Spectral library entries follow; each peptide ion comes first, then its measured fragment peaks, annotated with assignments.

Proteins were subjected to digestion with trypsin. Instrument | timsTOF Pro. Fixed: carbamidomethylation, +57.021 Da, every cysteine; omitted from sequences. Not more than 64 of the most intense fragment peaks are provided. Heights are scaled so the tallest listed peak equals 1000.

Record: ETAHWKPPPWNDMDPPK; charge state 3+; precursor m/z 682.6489
213.1173 [111],
244.1624 [136] <y2>,
245.1662 [236],
254.1571 [91],
341.2139 [1000] <y3>,
342.2254 [231],
358.2018 [96],
411.1959 [140] <a4>,
413.0999 [91],
416.6956 [102],
421.1766 [212] <b4-H2O>,
426.7105 [122],
439.1930 [330] <b4>,
465.2290 [167] <b8-H2O(2+)>,
480.1798 [93],
488.9547 [94],
513.2070 [91] <internal-PWND>,
517.1265 [105],
522.7579 [154] <b9(2+)>,
526.2350 [106],
545.2605 [134],
550.2479 [96] <y9(2+)>,
581.2766 [122],
597.2709 [283] <a5>,
598.7659 [127] <y10(2+)>,
601.8046 [107],
606.2778 [128],
611.2014 [91],
616.3057 [162],
616.8102 [215],
617.3016 [91],
625.2587 [230] <b5>,
653.1846 [108],
666.2421 [94],
677.6504 [95],
703.3036 [220],
708.3068 [97],
721.8305 [112] <b12-NH3(2+)>,
722.3362 [152] <b12-NH3(2+) isotope>,
730.3308 [177] <b12(2+)>,
754.3638 [374],
759.2785 [109],
761.2724 [145],
795.8510 [124] <b13(2+)>,
816.3476 [155] <y7>,
817.3448 [223],
832.3932 [127] <b7-H2O>,
844.3615 [234] <b14-H2O(2+)>,
850.3937 [161],
850.4133 [107] <b7>,
853.3677 [489] <b14(2+)>,
853.8680 [749] <b14(2+) isotope>,
856.3123 [147],
899.2421 [103],
908.9188 [94],
921.3516 [95],
923.4665 [124],
947.4647 [203] <b8>,
953.3732 [489],
1002.4254 [225] <y8>,
1044.4856 [119],
1044.5122 [120] <b9>,
1089.3708 [100],
1099.4802 [278] <y9>
Confidence in the match: confident